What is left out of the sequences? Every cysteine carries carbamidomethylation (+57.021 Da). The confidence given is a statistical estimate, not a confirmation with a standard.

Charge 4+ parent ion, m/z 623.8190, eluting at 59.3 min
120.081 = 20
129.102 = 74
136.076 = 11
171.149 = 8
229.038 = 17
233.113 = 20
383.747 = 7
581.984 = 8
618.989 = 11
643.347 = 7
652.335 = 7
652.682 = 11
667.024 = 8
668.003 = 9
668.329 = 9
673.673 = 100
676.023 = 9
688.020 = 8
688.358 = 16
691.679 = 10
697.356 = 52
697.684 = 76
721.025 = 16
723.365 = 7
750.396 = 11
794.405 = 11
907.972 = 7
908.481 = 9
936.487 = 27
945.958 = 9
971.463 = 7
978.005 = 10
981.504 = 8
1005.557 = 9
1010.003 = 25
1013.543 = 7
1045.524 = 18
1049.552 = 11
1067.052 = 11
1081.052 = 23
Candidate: KTVCGVVSRRAAQLCGAGM[+15.9949]AAVVD, good
Calculated mass: 2491.2458 Da
Precursor mass error: +0.5 ppm
Explained intensity: 53%
Bonds covered: 7 of 23
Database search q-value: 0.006
Precursor neutral mass: 2491.247 Da
Peak labels: y2 = 233.113, b16+++ = 581.984, b17++ = 907.972, b18++ = 936.487, b19++ = 1010.003, b19+++ = 673.673, b20++ = 1045.524, b20+++ = 697.356, b21++ = 1081.052, b21+++ = 721.025, b20+++ M+1 = 697.684, b17++ M+1 = 908.481

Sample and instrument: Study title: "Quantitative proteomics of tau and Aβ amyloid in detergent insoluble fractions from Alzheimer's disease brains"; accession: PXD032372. Biological source: Homo sapiens. Sample conditions: material: frontal cortex; clinical group: Alzheimer's disease. The digest was prepared with Lys-N. Setup: Orbitrap Eclipse, HCD.